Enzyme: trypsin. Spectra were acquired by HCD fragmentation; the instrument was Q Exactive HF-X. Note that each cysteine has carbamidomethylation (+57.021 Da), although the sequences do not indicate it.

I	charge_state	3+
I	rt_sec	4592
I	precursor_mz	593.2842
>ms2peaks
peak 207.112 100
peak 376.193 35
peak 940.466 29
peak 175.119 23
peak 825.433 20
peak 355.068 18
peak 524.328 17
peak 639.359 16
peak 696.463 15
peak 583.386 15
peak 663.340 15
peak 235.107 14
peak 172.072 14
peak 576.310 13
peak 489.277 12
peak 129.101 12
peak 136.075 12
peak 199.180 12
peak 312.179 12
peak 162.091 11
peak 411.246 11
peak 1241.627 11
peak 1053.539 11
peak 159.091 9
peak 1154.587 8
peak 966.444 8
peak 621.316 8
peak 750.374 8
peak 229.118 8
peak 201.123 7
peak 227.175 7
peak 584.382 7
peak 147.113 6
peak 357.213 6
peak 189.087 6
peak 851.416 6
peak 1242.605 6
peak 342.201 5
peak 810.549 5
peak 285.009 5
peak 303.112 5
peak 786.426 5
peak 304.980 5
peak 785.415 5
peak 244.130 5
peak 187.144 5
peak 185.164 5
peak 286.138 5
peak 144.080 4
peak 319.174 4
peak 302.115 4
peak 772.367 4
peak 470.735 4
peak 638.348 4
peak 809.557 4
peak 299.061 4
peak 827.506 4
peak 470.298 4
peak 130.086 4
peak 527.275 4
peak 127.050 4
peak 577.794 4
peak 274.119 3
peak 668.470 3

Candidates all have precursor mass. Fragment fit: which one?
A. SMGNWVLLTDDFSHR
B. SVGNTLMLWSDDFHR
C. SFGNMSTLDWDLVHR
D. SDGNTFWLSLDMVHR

The answer is C.

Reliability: 0.99
Peak identities:
159.091,immonium W
172.072,GN internal
175.119,y1
189.087,ST internal
201.123,LD-CO internal
207.112,a2
229.118,LD internal
235.107,b2
274.119,b3-H2O
302.115,DW internal
303.112,GNM internal
312.179,y2
411.246,y3
470.735,y7^2+
524.328,y4
527.275,y8^2+
577.794,y9^2+
621.316,y10^2+
639.359,y5
772.367,y13^2+
825.433,y6
940.466,y7
1053.539,y8
1154.587,y9
1241.627,y10